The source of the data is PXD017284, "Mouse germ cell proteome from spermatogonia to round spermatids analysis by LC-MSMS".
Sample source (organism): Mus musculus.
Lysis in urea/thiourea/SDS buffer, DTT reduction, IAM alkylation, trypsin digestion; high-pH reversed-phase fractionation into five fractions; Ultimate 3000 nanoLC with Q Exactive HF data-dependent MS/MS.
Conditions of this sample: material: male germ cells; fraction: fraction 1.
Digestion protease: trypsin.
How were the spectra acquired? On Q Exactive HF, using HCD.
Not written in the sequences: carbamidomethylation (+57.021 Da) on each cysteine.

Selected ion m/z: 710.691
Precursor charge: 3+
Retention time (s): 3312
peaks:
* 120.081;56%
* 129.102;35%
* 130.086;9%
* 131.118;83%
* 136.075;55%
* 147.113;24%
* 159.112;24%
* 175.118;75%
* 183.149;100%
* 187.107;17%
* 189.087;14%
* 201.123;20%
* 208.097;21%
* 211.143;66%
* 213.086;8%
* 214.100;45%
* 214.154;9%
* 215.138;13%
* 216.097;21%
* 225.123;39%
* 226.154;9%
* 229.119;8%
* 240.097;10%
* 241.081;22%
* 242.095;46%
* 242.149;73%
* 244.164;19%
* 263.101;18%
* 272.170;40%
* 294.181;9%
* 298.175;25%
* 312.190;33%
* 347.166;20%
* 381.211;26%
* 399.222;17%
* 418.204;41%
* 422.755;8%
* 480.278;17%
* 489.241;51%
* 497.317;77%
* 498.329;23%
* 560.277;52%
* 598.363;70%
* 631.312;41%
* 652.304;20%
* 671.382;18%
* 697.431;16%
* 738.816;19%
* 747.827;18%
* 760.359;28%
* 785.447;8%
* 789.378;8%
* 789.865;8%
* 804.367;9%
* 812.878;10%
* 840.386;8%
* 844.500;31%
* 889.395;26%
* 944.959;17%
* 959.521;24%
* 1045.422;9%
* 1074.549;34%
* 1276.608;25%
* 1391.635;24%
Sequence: LQPLTSVDSDN[+0.9840]DFVTPKPR
Assignment confidence: firm
Alternatives: none
Mods: deamidation on N11
Backbone bonds with an ion: 12 of 18
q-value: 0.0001
Species: Mus musculus
Precursor neutral mass: 2129.051 Da
Fragment annotation: y1 = 175.118, y2 = 272.170, y4 = 497.317, y5 = 598.363, y6 = 697.431, y7 = 844.500, y7^2 = 422.755, y8 = 959.521, y9 = 1074.549, y11 = 1276.608, y12 = 1391.635, y14^2 = 789.378, y17^2 = 944.959, b2 = 242.149, b2-NH3 = 225.123, a2 = 214.154, int(PLT-H2O) = 294.181, int(VTP) = 298.175, int(PLT) = 312.190, int(PLTS) = 399.222, immonium F = 120.081